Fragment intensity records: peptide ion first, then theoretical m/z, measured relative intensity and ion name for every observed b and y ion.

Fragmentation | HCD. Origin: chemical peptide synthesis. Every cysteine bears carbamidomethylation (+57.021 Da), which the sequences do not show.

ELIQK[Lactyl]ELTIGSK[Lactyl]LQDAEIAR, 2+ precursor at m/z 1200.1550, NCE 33
175.119	23	y(1)
243.134	14	b(2)
246.156	7	y(2)
359.240	10	y(3)
559.320	28	y(5)
674.347	8	y(6)
684.393	8	b(5)
802.405	11	y(7)
813.435	9	b(6)
915.489	21	y(8)
1202.638	16	y(10)
1259.659	100	y(11)
1372.743	25	y(12)
1473.791	26	y(13)
1586.875	19	y(14)
1715.917	13	y(15)

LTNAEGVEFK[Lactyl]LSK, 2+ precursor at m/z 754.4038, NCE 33
147.113	13	y(1)
215.139	20	b(2)
234.145	31	y(2)
329.182	16	b(3)
347.229	27	y(3)
400.219	15	b(4)
529.262	3	b(5)
547.345	23	y(4)
590.316	3	y(10)^2+
647.338	1	y(11)^2+
694.413	29	y(5)
823.456	44	y(6)
922.524	14	y(7)
979.546	100	y(8)
1108.589	52	y(9)
1179.626	29	y(10)
1293.668	28	y(11)
1394.716	6	y(12)

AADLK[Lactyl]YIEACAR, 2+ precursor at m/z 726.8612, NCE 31
143.081	18	b(2)
175.119	21	y(1)
246.156	13	y(2)
258.108	100	b(3)
371.193	19	b(4)
541.769	1	y(8)^2+
571.309	17	b(5)
655.824	1	y(10)^2+
734.372	3	b(6)
882.414	2	y(7)

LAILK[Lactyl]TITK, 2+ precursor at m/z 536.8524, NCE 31
147.113	27	y(1)
185.128	83	b(2)
248.160	9	y(2)
298.213	31	b(3)
361.245	6	y(3)
388.250	19	y(6)^2+
411.297	3	b(4)
444.792	14	y(7)^2+
462.292	21	y(4)
611.413	3	b(5)
662.408	67	y(5)
712.460	1	b(6)
775.492	100	y(6)
888.576	56	y(7)
959.614	26	y(8)

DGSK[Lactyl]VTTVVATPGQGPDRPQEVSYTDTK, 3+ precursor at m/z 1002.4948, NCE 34
147.113	27	y(1)
173.056	10	b(2)
248.160	84	y(2)
363.187	33	y(3)
460.204	39	b(4)
464.235	28	y(4)
559.272	27	b(5)
627.298	11	y(5)
660.320	14	b(6)
714.330	25	y(6)
761.368	11	b(7)
813.399	9	y(7)
937.948	100	y(17)^2+
988.471	34	y(18)^2+
1023.990	65	y(19)^2+
1073.524	67	y(20)^2+
1123.058	28	y(21)^2+
1167.553	16	y(10)
1173.582	25	y(22)^2+
1224.106	62	y(23)^2+
1273.640	10	y(24)^2+
1323.654	23	y(11)
1874.888	26	y(17)

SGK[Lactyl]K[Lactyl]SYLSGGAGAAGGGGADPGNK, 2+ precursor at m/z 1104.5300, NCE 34
318.177	4	y(3)
345.177	35	b(3)
415.230	100	y(4)
530.257	6	y(5)
545.293	12	b(4)
829.380	11	y(10)
900.417	6	y(11)
1028.476	9	y(13)
1213.556	19	y(16)
1300.588	15	y(17)
1413.672	6	y(18)

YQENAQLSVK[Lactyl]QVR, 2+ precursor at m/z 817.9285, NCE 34
175.119	82	y(1)
274.187	12	y(2)
292.129	48	b(2)
402.246	20	y(3)
421.172	22	b(3)
602.362	29	y(4)
606.252	13	b(5)
701.430	27	y(5)
788.462	100	y(6)
901.547	77	y(7)
1029.605	69	y(8)
1100.642	46	y(9)
1214.685	54	y(10)
1343.728	88	y(11)

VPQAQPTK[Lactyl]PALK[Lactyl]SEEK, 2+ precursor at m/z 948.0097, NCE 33
147.113	8	y(1)
197.128	8	b(2)
276.155	6	y(2)
325.187	9	b(3)
396.224	21	b(4)
492.230	12	y(4)
524.283	28	b(5)
686.372	7	y(11)^2+
692.346	12	y(5)
805.430	8	y(6)
876.467	3	y(7)
898.475	11	y(15)^2+
922.499	6	b(8)
973.520	81	y(8)
1173.636	11	y(9)
1274.684	6	y(10)
1371.737	100	y(11)
1499.795	6	y(12)
1570.832	9	y(13)
1698.891	4	y(14)

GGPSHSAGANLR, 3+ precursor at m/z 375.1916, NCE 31
115.050	76	b(2)
175.119	69	y(1)
201.627	2	y(3)^2+
237.145	7	y(4)^2+
262.117	1	b(6)^2+
265.656	1	y(5)^2+
288.203	16	y(2)
297.635	3	b(7)^2+
299.135	1	b(4)
344.690	2	y(7)^2+
361.664	1	b(9)^2+
402.246	52	y(3)
413.220	59	y(8)^2+
456.736	54	y(9)^2+
473.283	26	y(4)
505.262	47	y(10)^2+
530.305	100	y(5)
533.773	3	y(11)^2+
594.263	7	b(7)
601.342	41	y(6)
651.284	6	b(8)
688.374	53	y(7)
722.322	1	b(9)
825.433	5	y(8)
912.465	4	y(9)